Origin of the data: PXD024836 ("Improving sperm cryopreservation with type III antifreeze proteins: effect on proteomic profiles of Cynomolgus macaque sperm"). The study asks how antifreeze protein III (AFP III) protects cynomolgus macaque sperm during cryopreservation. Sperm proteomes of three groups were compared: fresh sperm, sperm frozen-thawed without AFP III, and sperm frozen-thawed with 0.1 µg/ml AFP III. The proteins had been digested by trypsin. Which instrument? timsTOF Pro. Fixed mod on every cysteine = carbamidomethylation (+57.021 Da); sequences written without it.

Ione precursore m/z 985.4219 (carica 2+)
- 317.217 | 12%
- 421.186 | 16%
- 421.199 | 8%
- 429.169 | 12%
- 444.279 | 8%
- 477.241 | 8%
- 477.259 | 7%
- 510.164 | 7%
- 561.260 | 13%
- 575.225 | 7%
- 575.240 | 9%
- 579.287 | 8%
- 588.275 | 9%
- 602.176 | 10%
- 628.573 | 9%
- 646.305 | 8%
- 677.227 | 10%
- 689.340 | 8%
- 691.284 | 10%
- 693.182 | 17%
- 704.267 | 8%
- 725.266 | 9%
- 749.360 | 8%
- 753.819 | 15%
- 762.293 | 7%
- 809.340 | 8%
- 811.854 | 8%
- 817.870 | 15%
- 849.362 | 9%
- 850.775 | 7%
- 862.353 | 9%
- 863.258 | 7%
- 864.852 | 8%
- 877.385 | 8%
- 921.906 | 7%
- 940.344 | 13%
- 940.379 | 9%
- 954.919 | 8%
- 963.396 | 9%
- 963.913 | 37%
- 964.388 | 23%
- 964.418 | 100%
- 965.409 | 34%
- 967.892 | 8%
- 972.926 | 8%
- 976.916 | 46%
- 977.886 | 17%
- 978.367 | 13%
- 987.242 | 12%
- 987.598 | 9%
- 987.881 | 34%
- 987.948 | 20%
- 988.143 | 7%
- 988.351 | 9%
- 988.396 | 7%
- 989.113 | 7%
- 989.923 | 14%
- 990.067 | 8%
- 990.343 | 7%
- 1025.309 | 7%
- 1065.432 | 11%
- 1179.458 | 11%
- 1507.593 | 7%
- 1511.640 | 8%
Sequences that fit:
1. [Carbamyl]-YEKPQCQSDWQCLGK (confidence 65%)
Fragment assignments:
mz,ion
317.217,y3
477.241,y4
561.260,b4
588.275,y5-NH3
753.819,y12++
809.340,y13-NH3++
817.870,y13++
849.362,b6
976.916,prec-NH3++
1179.458,b9